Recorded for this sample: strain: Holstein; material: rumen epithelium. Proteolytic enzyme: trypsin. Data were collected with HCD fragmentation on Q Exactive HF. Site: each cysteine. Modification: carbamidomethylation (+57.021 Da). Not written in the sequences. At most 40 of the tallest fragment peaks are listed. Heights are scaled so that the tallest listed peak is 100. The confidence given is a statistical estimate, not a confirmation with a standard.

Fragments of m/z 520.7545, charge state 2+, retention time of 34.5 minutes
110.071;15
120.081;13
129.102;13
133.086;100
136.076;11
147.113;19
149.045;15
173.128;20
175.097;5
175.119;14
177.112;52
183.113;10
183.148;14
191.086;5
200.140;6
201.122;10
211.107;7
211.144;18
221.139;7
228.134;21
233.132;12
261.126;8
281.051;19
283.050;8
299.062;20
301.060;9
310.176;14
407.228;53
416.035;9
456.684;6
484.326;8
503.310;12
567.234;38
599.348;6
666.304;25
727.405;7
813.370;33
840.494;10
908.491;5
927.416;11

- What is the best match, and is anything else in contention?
  LNFVTCMR
Est. probability: 0.99

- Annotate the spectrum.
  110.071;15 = none
120.081;13 = imm(F)
129.102;13 = none
133.086;100 = none
136.076;11 = none
147.113;19 = none
149.045;15 = none
173.128;20 = none
175.097;5 = none
175.119;14 = y1
177.112;52 = none
183.113;10 = none
183.148;14 = none
191.086;5 = none
200.140;6 = a2
201.122;10 = none
211.107;7 = b2-NH3
211.144;18 = none
221.139;7 = none
228.134;21 = b2
233.132;12 = none
261.126;8 = none
281.051;19 = none
283.050;8 = none
299.062;20 = none
301.060;9 = none
310.176;14 = none
407.228;53 = none
416.035;9 = none
456.684;6 = none
484.326;8 = none
503.310;12 = none
567.234;38 = y4
599.348;6 = none
666.304;25 = y5
727.405;7 = none
813.370;33 = y6
840.494;10 = none
908.491;5 = none
927.416;11 = y7

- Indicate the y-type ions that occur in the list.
  y1, y4, y5, y6 and y7.

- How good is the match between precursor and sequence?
  The m/z calculates to 520.7544, so the error is +0.1 ppm.